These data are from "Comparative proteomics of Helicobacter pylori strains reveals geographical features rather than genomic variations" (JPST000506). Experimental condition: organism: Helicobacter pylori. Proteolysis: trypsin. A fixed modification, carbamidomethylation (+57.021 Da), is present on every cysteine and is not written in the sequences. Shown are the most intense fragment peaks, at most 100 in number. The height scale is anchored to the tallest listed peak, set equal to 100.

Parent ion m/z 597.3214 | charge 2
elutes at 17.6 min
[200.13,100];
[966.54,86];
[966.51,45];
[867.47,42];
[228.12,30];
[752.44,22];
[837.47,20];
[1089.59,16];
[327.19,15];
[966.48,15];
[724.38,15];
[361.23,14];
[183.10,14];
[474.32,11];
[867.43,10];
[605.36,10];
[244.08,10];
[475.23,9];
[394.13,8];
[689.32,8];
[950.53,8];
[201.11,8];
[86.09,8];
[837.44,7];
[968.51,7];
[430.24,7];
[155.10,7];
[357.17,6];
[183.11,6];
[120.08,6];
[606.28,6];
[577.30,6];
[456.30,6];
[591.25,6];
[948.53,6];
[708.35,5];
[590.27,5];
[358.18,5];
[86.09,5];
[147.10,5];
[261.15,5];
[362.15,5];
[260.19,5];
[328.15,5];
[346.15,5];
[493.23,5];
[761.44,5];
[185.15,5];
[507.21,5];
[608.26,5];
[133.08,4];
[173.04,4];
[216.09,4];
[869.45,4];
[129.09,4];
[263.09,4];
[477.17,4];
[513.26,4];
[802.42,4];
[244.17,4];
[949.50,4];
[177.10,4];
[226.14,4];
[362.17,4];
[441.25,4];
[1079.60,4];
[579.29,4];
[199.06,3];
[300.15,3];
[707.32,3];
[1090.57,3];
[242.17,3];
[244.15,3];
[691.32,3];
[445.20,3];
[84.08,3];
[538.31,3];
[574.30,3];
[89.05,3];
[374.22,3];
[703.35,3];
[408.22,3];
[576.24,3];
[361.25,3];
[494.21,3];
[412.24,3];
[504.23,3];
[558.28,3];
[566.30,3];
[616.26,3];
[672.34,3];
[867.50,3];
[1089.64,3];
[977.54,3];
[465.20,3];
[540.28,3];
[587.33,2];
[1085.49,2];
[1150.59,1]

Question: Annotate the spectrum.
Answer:
m/z 361.25: y3
m/z 474.32: y4
m/z 752.44: y6
m/z 867.47: y7
m/z 966.54: y8
m/z 1079.60: y9
m/z 948.53: y8-H2O
m/z 949.50: y8-NH3
m/z 84.08: Imm-K-NH3
m/z 86.09: Imm-L/I
m/z 120.08: Imm-F

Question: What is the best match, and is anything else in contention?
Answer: NIVDFMLTLK
Probability correct: 0.99